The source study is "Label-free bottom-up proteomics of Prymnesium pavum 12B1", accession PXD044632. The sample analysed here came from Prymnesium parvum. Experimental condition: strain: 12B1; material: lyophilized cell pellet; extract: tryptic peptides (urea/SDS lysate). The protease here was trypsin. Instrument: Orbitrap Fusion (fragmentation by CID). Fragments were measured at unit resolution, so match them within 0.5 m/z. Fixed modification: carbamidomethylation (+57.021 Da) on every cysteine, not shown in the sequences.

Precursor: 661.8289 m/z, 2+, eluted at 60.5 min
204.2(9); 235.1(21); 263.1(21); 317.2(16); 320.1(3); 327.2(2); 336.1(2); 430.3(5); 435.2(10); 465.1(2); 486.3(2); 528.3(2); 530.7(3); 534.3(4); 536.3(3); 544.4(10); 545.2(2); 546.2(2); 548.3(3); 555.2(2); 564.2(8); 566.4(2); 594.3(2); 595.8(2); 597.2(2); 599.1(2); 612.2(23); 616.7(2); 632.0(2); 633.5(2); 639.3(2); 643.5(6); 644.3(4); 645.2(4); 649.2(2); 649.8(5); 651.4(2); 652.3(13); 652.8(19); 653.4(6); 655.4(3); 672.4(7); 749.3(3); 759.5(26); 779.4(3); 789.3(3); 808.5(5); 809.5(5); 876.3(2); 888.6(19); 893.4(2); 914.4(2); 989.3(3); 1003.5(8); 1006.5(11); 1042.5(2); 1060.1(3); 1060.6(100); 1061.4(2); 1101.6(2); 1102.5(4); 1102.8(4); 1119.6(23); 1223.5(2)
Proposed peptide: VYGDESQNLLGK [very high]
Mods: none | Formula: C57H91N15O21 | Calculated mass: 1321.6514 Da | Intensity explained: 77% | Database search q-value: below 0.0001 | Precursor neutral mass: 1321.643 Da | Order taken from the database: G11-K12
Peak assignments: y2 (204.2), a2 (235.1), b2 (263.1), y3 (317.2), b3 (320.1), y4 (430.3), b4 (435.2), a5 (536.3), y5 (544.4), y5 13C (545.2), b5-H2O (546.2), b5 (564.2), y11++ (612.2), b6 (651.4), prec-H2O++ (652.8), y6-NH3 (655.4), y6 (672.4), y7 (759.5), b7 (779.4), b8-NH3 (876.3), y8 (888.6), b8 (893.4), y9 (1003.5), b9 (1006.5), y10 (1060.6), b10-H2O (1101.6), b10-NH3 (1102.5), b10 (1119.6), y11 (1223.5)